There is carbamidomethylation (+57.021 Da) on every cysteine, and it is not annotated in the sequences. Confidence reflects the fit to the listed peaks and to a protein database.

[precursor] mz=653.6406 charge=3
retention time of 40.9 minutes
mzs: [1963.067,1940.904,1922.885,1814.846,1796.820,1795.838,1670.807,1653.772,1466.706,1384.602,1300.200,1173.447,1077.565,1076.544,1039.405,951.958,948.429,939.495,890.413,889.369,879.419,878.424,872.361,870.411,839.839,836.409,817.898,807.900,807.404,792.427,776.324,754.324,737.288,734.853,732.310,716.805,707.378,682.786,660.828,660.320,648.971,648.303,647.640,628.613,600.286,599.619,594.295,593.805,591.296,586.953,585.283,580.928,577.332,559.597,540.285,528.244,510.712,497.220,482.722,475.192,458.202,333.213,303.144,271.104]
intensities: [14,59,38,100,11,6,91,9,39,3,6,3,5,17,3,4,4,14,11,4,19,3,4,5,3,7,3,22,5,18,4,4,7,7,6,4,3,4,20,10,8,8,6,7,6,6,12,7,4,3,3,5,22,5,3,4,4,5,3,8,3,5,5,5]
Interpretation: QNAYYNVQSASASVTEAR [low]; alternatively TLEGMGAKFGVNFSEEDK [very low]
Different peptides fit this precursor.
Fragment assignments (best match): 594.295 is y12-18^2+; 647.640 is precursor-18^3+; 660.320 is y13^2+; 737.288 is b6-17; 754.324 is b6; 1384.602 is b13

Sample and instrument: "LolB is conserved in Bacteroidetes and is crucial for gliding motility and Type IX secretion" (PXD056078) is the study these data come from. The biological material was derived from Flavobacterium johnsoniae. Cleavage enzyme: trypsin. Data were collected on timsTOF Pro.